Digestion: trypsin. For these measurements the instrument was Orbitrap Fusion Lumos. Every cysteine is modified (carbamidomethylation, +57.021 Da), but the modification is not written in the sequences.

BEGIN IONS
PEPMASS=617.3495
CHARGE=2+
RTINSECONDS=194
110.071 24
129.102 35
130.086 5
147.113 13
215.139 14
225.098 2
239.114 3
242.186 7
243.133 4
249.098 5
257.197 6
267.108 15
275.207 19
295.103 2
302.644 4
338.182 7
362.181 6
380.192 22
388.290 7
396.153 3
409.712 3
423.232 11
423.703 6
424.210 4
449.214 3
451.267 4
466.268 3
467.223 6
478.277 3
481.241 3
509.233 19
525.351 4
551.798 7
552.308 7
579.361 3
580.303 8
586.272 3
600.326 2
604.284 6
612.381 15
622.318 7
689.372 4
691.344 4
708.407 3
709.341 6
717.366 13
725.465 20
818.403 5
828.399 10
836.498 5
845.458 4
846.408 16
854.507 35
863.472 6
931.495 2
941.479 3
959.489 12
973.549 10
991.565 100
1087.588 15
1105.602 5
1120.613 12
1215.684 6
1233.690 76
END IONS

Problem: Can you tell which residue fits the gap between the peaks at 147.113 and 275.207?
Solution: The residue matching the gap of 128.094 is lysine (K), residue mass 128.095.

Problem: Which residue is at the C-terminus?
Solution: K, that is, lysine.

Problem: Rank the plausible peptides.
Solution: LEHEISHLKK
Probability: 99%

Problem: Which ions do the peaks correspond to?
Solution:
m/z 147.113: y1+
m/z 275.207: y2+
m/z 388.290: y3+
m/z 525.351: y4+
m/z 612.381: y5+
m/z 725.465: y6+
m/z 854.507: y7+
m/z 991.565: y8+
m/z 1120.613: y9+
m/z 243.133: b2+
m/z 380.192: b3+
m/z 509.233: b4+
m/z 622.318: b5+
m/z 846.408: b7+
m/z 423.703: b7++
m/z 959.489: b8+
m/z 1087.588: b9+
m/z 129.102: y1-H2O+
m/z 130.086: y1-NH3+
m/z 257.197: y2-H2O+
m/z 836.498: y7-H2O+
m/z 973.549: y8-H2O+
m/z 551.798: y9-H2O++
m/z 362.181: b3-H2O+
m/z 691.344: b6-H2O+
m/z 828.399: b7-H2O+
m/z 941.479: b8-H2O+
m/z 215.139: a2+
m/z 481.241: a4+
m/z 931.495: a8+
m/z 1233.690: precursor+
m/z 225.098: SH internal
m/z 239.114: EH-CO internal
m/z 242.186: LK internal
m/z 249.098: EH-H2O internal
m/z 267.108: EH internal
m/z 338.182: ISH internal
m/z 396.153: EHE internal
m/z 451.267: ISHL internal
m/z 467.223: HEIS internal
m/z 110.071: immonium H

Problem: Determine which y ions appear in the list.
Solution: y1, y2, y3, y4, y5, y6, y7, y8 and y9.

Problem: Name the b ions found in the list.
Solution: b2, b3, b4, b5, b7, b8 and b9.

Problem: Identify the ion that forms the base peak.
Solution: The identity of the m/z 991.565 peak is y8+: the last 8 residues (HEISHLKK), charge 1+.

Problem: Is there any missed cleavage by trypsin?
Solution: Yes: after K9 (1 in all).